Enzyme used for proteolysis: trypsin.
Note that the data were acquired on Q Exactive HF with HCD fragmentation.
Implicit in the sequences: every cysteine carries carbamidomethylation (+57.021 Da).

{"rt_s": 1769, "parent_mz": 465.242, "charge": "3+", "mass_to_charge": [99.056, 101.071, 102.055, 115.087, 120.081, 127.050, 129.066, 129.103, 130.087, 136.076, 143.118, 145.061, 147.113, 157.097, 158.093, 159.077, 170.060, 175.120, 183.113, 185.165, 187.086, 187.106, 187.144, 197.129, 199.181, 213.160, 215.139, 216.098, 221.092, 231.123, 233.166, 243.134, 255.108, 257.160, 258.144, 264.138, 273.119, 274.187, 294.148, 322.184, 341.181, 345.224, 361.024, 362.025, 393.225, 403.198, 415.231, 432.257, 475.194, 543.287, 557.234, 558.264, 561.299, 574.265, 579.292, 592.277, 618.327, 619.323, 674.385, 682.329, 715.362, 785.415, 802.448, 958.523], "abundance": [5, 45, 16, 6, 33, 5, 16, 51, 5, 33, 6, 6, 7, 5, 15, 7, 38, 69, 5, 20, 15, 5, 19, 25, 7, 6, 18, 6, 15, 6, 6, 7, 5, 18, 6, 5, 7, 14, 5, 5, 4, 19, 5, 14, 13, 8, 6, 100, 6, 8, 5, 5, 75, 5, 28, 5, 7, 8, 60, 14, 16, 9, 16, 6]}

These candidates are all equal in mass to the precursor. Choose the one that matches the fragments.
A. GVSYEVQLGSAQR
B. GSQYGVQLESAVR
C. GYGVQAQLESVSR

B. Count of matched b and y ions: 4 for A, 11 for B and 2 for C.

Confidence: almost certain
Peak labels: 101.071 Q immonium, 102.055 E immonium, 127.050 b2-H2O+, 129.103 internal GV-CO, 136.076 Y immonium, 145.061 b2+, 157.097 internal GV, 158.093 y1-NH3+, 159.077 internal SA, 175.120 y1+, 215.139 internal LE-CO, 216.098 internal SQ, 221.092 internal YG, 243.134 internal LE, 255.108 b3-H2O+, 257.160 y2-NH3+, 258.144 internal SAV, 273.119 b3+, 274.187 y2+, 345.224 y3+, 415.231 y4-NH3+, 432.257 y4+, 475.194 b5-H2O+, 543.287 y5-H2O+, 561.299 y5+, 574.265 b6-H2O+, 592.277 b6+, 674.385 y6+, 785.415 y7-NH3+, 802.448 y7+, 958.523 y9+